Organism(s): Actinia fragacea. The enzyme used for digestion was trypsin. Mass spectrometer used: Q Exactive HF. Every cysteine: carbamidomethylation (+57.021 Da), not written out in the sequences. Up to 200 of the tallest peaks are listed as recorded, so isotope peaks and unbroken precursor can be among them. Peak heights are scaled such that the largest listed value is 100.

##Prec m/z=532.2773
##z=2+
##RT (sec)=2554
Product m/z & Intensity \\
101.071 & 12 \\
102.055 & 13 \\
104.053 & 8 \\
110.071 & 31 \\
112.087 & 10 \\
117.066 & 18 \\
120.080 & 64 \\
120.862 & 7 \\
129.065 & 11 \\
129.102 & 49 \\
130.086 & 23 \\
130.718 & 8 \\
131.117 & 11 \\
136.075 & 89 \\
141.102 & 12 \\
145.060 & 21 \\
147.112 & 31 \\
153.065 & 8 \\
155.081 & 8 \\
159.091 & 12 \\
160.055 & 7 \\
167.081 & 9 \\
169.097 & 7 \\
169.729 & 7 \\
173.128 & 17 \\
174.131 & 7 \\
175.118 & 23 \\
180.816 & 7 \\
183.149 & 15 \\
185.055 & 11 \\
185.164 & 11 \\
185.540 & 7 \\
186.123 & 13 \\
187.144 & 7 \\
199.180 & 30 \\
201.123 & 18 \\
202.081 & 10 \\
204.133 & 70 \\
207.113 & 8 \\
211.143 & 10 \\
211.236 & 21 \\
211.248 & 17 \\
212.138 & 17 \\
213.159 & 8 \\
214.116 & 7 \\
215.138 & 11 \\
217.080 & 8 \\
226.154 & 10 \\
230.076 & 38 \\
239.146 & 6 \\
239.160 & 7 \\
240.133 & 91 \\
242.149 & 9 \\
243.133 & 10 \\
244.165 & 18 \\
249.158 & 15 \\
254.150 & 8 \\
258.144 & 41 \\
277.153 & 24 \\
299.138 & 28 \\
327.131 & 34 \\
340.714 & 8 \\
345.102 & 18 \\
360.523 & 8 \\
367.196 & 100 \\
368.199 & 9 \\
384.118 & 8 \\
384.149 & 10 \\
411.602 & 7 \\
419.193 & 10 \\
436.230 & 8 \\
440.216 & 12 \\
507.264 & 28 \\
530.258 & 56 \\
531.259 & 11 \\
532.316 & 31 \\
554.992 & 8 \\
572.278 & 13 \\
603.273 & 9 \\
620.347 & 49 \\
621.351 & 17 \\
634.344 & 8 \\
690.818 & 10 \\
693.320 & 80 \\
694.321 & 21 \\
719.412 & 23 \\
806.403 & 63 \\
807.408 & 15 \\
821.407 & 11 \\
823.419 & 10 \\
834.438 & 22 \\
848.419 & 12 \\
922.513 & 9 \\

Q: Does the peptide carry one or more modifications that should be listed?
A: No reportable modification.

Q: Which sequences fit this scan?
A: GSLLYYYGK
Match probability: 99%

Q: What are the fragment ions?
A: 117.07 [a2]; 129.10 [y1-18]; 130.09 [y1-17]; 136.08 [immonium Y]; 145.06 [b2]; 147.11 [y1]; 186.12 [y2-18]; 204.13 [y2]; 240.13 [b3-18]; 258.14 [b3]; 367.20 [y3]; 368.20 [y3 isotope]; 440.22 [internal-LYY]; 530.26 [y4]; 531.26 [y4 isotope]; 693.32 [y5]; 694.32 [y5 isotope]; 806.40 [y6]; 807.41 [y6 isotope]

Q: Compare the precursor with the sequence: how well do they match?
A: Error +1.4 ppm vs. calculated m/z 532.2766.

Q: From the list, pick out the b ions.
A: b2 and b3.